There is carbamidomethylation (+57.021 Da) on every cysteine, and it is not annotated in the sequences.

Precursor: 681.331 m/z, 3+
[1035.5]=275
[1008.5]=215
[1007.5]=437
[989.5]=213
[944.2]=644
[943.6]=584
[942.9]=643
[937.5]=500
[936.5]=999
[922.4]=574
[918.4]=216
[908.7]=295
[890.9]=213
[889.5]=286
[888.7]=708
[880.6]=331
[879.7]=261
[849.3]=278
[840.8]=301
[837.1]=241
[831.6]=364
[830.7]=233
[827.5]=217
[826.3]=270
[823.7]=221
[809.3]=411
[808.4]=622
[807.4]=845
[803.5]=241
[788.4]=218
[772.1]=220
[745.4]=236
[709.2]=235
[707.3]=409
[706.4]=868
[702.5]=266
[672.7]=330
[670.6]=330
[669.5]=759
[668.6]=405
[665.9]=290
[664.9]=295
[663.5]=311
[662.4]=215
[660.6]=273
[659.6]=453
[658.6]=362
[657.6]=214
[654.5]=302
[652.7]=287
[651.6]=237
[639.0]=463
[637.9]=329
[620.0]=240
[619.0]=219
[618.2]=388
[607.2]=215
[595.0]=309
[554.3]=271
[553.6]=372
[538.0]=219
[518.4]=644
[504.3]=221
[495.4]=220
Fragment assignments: 504.3 y9++ or y4-H2O+, 518.4 b9++, 553.6 b10++, 618.2 b11++ or y11++, 706.4 y6+, 707.3 y6+ 13C, 709.2 b6+, 807.4 y7+, 918.4 y8-H2O+, 922.4 b8+, 936.5 y8+, 937.5 y8+ 13C, 1007.5 y9+, 1008.5 y9+ 13C, 1035.5 b9+
Interpretation: FTEMEAVNIAETPSDLFK (confidence 0.90)
Modified residues: none; Share of listed intensity explained: 31%; Bond coverage: 6 of 17; Source protein: V-type proton ATPase subunit d 2 (Atp6v0d2, Q80SY3); Protein's organism: Mus musculus; Order not shown by the fragments: F1-A6, V7-N8, P13-K18

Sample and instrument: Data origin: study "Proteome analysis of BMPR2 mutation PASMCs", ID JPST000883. Species sampled: Mus musculus. Sample conditions: material: pulmonary artery smooth muscle cells; treatment: hypoxia. Proteolysis was carried out with trypsin. Acquired on Orbitrap Fusion ETD. MS2 resolution: low (0.5 m/z tolerance).